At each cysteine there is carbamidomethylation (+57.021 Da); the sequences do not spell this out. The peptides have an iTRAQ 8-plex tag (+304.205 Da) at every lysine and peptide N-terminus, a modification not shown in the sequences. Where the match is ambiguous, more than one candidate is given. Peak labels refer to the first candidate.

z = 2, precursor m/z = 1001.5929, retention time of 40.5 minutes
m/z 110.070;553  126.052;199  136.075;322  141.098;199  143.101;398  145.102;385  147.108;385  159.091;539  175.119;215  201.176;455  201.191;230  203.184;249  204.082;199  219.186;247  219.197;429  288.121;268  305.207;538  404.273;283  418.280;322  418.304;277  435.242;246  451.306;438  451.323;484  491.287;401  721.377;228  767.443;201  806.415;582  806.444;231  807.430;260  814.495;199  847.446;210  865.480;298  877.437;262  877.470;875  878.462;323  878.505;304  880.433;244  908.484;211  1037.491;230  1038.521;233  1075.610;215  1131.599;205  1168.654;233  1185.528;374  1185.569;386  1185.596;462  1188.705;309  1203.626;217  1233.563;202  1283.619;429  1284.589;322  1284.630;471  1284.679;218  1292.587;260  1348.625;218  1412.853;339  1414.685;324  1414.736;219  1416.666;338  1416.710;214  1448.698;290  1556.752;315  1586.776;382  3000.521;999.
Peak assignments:
- 136.08: Y immonium
- 159.09: W immonium
- 451.32: y1
- 491.29: b1
- 814.50: y4
- 847.45: b5-H2O
- 865.48: b5
- 1075.61: b7
- 1188.71: b8
- 1412.85: y10
Match: WVTSSPIIYSLK (firm)
Mods: only the fixed ones
Elemental formula: C81[13C]14H152N20[15N]2O24
Bonds covered: 6 of 11
Order not shown by the fragments: T3-S5, P6-I7, Y9-L11

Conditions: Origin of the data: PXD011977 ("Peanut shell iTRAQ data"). The biological source of the sample is Arachis hypogaea. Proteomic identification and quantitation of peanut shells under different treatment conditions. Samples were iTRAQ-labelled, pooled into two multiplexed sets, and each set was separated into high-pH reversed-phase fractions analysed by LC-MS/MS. Recorded for this sample: run type: fraction series; material: shell; extract: high-pH reversed-phase peptide fraction; itraq channels: mixed treatment conditions. Enzyme used for proteolysis: trypsin. Instrument: TripleTOF 5600.